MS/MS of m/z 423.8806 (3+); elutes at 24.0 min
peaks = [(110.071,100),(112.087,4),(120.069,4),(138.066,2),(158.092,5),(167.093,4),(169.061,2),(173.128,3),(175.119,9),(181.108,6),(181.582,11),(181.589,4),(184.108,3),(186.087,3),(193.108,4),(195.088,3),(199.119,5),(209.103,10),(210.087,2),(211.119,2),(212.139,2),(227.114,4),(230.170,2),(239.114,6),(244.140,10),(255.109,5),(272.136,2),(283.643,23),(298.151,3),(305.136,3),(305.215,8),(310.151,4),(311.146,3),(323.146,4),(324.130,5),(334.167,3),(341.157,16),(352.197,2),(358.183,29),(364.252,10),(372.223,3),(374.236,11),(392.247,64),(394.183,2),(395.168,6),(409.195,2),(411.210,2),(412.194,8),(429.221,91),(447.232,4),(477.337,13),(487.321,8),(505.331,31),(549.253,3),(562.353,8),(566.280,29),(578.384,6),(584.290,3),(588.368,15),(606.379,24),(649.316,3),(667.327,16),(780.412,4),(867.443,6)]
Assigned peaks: 175.119 y1; 392.247 b1; 505.331 b2; 606.379 b3; 372.223 b4 2+; 158.092 y1-NH3; 244.140 y2-H3PO4; 358.183 y3-H3PO4; 429.221 y4-H3PO4; 566.280 y5-H3PO4; 283.643 y5-H3PO4 2+; 667.327 y6-H3PO4; 334.167 y6-H3PO4 2+; 780.412 y7-H3PO4; 487.321 b2-H2O; 588.368 b3-H2O; 364.252 a1; 477.337 a2; 578.384 a3; 181.108 internal-HA-CO; 186.087 internal-AN; 209.103 internal-HA; 211.119 internal-TH-CO; 239.114 internal-TH; 310.151 internal-THA; 323.146 internal-HAN; 352.197 internal-LTH; 110.071 Imm-H; 112.087 Imm-R-NH3; 305.215 tag ion
Peptide call: (tmtpro)-SLTHANS(ph)R [0.99]
Modifications: a TMTpro tag on the N-terminus and phosphorylation on S7 | Intensity explained: 78% | Protein match: Protein CINCH (PF3D7_0407800, Q9U0K8) | Protein positions: 1561-1568 | Taxon: Plasmodium falciparum | Order not shown by the fragments: A5-S7

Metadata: Material from Plasmodium falciparum 3D7 was analysed. Protease for the digest: trypsin. Mass spectrometer: Orbitrap Eclipse. Fragmentation method: HCD.